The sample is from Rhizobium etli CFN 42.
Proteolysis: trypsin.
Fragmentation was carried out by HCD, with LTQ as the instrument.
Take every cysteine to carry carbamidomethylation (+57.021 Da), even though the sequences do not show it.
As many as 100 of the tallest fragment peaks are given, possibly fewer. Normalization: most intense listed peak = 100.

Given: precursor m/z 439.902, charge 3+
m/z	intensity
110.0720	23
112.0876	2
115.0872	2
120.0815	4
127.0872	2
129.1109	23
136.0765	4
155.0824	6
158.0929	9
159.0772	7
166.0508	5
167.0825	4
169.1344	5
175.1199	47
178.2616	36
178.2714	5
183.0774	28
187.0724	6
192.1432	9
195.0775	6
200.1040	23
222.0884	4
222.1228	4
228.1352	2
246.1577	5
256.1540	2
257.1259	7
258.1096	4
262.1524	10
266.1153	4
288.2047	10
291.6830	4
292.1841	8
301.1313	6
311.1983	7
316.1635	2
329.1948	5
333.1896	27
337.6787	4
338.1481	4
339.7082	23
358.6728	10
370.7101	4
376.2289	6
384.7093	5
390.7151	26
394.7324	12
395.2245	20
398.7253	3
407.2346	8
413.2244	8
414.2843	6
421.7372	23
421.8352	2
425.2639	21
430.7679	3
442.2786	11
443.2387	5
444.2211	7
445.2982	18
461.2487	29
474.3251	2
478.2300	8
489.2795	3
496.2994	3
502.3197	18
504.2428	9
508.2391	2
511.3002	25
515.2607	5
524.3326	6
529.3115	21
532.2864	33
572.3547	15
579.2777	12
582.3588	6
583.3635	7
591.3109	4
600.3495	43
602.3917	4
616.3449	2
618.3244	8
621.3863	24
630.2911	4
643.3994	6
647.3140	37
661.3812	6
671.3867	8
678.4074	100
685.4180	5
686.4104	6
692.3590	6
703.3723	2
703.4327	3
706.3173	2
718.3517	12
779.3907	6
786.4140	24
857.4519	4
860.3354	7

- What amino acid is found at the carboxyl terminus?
  R (arginine).

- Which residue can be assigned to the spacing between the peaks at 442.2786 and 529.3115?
  They sit 87.0329 apart, and that matches serine (S) (residue mass 87.0320).

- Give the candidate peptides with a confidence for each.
  RATISAADAQASR
Conf.: confident, 99%
Other possibilities: n/a

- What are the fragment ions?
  {"y1+": 175.1199, "b6+": 600.3495, "y6+": 647.3140, "y5+": 532.2864, "y4+": 461.2487, "y3+": 333.1896, "b5-H2O+": 511.3002, "b8+": 786.4140, "b5+": 529.3115, "a6+": 572.3547, "y7+": 718.3517, "b4+": 442.2786, "y2+": 262.1524, "y1-NH3+": 158.0929, "b7+": 671.3867, "y4-NH3+": 444.2211, "a4+": 414.2843, "b3+": 329.1948, "y4-H2O+": 443.2387, "y5-NH3+": 515.2607, "b8-H2O++": 384.7093, "int AAD": 258.1096, "y6-NH3+": 630.2911, "y4-H2O++": 222.1228, "b9+": 857.4519, "imm R-NH3": 112.0876, "b5-H2O++": 256.1540, "y3-NH3+": 316.1635}
Likely interfering peptide: AQGPVHLR/2 at m/z 439.26, with b2+ 200.1040, b3+ 257.1259, y2+ 288.2047, y3+ 425.2639, y4+ 524.3326, y5+ 621.3863, y6+ 678.4074